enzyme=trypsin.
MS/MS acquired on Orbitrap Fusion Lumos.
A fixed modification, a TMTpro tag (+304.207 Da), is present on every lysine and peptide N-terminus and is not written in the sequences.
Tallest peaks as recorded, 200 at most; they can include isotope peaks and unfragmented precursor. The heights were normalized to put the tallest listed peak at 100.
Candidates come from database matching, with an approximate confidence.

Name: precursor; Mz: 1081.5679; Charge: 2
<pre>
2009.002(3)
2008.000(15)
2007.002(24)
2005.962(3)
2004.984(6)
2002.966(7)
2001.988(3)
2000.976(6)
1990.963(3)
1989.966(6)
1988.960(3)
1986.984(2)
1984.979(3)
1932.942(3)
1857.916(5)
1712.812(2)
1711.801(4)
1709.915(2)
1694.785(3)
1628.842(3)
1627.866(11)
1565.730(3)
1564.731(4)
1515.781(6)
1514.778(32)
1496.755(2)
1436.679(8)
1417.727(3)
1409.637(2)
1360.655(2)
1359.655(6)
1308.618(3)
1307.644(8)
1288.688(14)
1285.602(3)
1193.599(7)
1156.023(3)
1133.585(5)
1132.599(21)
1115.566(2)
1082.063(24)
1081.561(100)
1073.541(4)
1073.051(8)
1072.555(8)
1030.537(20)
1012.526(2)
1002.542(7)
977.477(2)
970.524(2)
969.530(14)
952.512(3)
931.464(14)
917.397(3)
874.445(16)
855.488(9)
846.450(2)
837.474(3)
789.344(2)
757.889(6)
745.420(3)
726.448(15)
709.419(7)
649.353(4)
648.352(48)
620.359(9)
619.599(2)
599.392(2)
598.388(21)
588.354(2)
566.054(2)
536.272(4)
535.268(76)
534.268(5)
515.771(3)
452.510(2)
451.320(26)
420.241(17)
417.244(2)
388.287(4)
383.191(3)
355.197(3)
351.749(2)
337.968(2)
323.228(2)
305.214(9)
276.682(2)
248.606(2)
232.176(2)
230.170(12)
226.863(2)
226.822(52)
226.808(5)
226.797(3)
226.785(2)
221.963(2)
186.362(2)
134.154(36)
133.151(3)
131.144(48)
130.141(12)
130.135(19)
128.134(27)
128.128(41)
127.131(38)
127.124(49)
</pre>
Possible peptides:
* DDLPEGVYNEQFK - firm, 99%
Calculated monoisotopic mass: 2161.1188 Da
Mass error: +1.1 ppm
Explained intensity: 78%
Cleavages seen: 12 of 12
Observed mass: 2161.121 Da
Fragment annotation: [(127.124, "tag reporter"), (127.131, "tag reporter"), (128.128, "tag reporter"), (128.134, "tag reporter"), (130.135, "tag reporter"), (130.141, "tag reporter"), (131.144, "tag reporter"), (133.151, "tag reporter"), (134.154, "tag reporter"), (305.214, "tag ion"), (383.191, "internal PEGV"), (420.241, "b1"), (451.320, "y1"), (535.268, "b2"), (536.272, "b2 M+1"), (598.388, "y2"), (599.392, "y2 M+1"), (620.359, "a3"), (648.352, "b3"), (649.353, "b3 M+1"), (709.419, "y3-NH3"), (726.448, "y3"), (757.889, "y10²⁺"), (837.474, "y4-H2O"), (846.450, "a5"), (855.488, "y4"), (874.445, "b5"), (931.464, "b6"), (952.512, "y5-NH3"), (969.530, "y5"), (1002.542, "a7"), (1012.526, "b7-H2O"), (1030.537, "b7"), (1072.555, "parent-H2O²⁺"), (1073.051, "parent-H2O²⁺ M+1"), (1081.561, "parent²⁺"), (1082.063, "parent²⁺ M+1"), (1115.566, "y6-NH3"), (1132.599, "y6"), (1193.599, "b8"), (1288.688, "y8"), (1307.644, "b9"), (1417.727, "y9"), (1436.679, "b10"), (1496.755, "y10-H2O"), (1514.778, "y10"), (1515.781, "y10 M+1"), (1564.731, "b11"), (1565.730, "b11 M+1"), (1627.866, "y11"), (1694.785, "b12-NH3"), (1711.801, "b12"), (1712.812, "b12 M+1")]